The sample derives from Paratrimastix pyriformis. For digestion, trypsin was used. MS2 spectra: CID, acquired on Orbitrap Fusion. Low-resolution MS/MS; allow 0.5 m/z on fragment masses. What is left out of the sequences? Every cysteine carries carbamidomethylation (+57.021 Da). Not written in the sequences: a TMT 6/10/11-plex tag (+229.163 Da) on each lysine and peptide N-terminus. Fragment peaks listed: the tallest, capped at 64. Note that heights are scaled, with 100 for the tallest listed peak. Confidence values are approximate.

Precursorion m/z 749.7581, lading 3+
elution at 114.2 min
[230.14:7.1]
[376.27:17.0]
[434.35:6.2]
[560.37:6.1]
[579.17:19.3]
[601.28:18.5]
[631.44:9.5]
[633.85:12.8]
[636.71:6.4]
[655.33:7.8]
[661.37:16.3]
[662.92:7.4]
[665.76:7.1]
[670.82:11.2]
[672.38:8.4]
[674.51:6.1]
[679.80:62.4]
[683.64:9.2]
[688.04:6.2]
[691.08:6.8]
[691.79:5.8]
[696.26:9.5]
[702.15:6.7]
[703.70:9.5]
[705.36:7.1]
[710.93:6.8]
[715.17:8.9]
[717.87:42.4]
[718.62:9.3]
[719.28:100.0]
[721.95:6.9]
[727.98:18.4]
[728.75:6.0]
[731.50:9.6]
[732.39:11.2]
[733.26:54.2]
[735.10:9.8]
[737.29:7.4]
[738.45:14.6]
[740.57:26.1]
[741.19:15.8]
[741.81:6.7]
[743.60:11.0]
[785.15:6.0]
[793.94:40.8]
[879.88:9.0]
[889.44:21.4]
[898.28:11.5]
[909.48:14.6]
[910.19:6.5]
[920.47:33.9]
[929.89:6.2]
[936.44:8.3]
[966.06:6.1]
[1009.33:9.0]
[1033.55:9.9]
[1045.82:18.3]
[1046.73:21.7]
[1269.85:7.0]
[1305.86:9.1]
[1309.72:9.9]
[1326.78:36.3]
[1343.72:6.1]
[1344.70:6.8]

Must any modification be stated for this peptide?
No, none to report.

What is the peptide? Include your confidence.
SLPQMRPFGDLDTAIK (99%)

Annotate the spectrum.
m/z 679.80: b10^2+
m/z 793.94: b12^2+
m/z 889.44: y6
m/z 376.27: y1
m/z 661.37: y4
m/z 909.48: y14^2+
m/z 670.82: b10-H2O^2+
m/z 731.50: y11^2+
m/z 1305.86: y10
m/z 879.88: b14^2+
m/z 936.44: b15^2+
m/z 655.33: b4
m/z 966.06: y15^2+
m/z 560.37: y3

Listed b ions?
b4, b10, b12, b14 and b15.